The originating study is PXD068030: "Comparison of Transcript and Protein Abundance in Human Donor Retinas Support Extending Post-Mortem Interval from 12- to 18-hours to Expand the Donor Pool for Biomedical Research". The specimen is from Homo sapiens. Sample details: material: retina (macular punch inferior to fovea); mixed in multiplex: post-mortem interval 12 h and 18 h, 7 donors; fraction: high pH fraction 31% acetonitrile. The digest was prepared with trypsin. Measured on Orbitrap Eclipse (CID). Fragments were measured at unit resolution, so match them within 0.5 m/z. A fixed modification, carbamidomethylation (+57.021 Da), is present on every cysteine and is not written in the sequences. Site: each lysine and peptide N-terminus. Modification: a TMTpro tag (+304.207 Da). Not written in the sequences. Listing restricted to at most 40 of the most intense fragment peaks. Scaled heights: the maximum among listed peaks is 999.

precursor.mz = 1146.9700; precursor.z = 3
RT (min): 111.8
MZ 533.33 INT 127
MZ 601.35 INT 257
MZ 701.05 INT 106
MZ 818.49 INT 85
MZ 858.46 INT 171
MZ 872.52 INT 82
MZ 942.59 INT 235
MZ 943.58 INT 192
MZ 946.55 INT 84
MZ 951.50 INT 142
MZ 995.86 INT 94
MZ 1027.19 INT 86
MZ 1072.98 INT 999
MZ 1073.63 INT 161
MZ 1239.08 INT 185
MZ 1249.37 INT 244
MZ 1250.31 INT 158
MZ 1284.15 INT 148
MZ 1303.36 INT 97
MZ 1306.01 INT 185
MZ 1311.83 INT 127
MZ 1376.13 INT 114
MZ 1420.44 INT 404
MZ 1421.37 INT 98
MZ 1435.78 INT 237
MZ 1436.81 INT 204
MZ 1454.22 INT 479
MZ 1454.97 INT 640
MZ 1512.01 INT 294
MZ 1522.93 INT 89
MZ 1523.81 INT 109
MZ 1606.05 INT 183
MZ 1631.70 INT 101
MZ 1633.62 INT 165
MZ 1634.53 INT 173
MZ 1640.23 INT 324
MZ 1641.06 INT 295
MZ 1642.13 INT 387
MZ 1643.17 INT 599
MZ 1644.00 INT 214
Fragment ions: 601.35 is y5; 942.59 is y8 +LID; 1376.13 is y24(2+); 1454.22 is y26(2+) +GV; 533.33 is b2 +ID; 818.49 is b5 +GVE; 946.55 is b6 +Q; 701.05 is b10(2+); 1249.37 is b20(2+); 1306.01 is b21(2+) +L
ID: IDGVEQLNNILVIGMTNRPDLIDEALLR
Confidence in the match: high
PTMs: only the fixed ones | Chemical formula: C144[13C]7H257N39[15N]2O47S | Share of listed intensity explained: 21% | Source protein: Vesicle-fusing ATPase (NSF, P46459) | Precursor neutral mass: 3437.888 Da